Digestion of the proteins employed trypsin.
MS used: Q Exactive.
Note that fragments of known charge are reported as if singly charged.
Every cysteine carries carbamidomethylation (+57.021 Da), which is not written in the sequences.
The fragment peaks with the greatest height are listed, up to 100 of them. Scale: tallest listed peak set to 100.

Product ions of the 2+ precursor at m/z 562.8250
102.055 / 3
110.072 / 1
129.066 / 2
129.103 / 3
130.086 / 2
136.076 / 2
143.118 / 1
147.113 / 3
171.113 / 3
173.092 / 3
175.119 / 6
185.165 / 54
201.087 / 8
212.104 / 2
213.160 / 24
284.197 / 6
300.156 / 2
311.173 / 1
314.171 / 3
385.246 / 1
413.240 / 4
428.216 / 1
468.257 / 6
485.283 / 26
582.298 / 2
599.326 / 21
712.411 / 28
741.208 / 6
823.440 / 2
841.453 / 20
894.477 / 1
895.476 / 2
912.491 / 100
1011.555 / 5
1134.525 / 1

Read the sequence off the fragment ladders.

Taking the precursor at m/z 562.8250 with its charge of 2+, we get a neutral mass of 1123.635 Da.

y ions in order from the C-terminus, measured from water plus a proton (19.018):
y1 175.119: +156.101 = R
y(n) 485.283: +310.164 = a stretch of undetermined residues
y(n) 599.326: +114.043 = N
y(n) 712.411: +113.085 = L/I
y(n) 841.453: +129.042 = E
y(n) 912.491: +71.038 = A
y(n) 1011.555: +99.064 = V
Between the last y ion and the whole peptide (MH+): 113.09 = L/I

b-ion series, N-terminus onward, starting at 1.007 (a proton):
b2 213.160: +212.153 = maybe L/I + V; order not shown
b3 284.197: +71.037 = A
b4 413.240: +129.043 = E

Together the steps give LVAELN[310.164]R, with each open stretch written as its mass. L stands for leucine or isoleucine, which have the same mass.

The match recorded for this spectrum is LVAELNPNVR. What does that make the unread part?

The gap of 310.164 is PNV, calculated 310.164.
The whole peptide comes to 1123.635 Da, against 1123.635 measured.

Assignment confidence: 99%
Ion assignments: y1 (175.119); y4 (485.283); y5 (599.326); y6 (712.411); y7 (841.453); y8 (912.491); y9 (1011.555); b2 (213.160); b3 (284.197); b4 (413.240); y4-NH3 (468.257); y5-NH3 (582.298); y7-H2O (823.440); y8-H2O (894.477); a2 (185.165); a4 (385.246); int(VA-CO) (143.118); int(VA) (171.113); int(AE-CO) (173.092); int(AE) (201.087); int(NP) (212.104); int(VAE) (300.156); int(PNV) (311.173); int(AEL) (314.171); int(AELN) (428.216); Imm-E (102.055)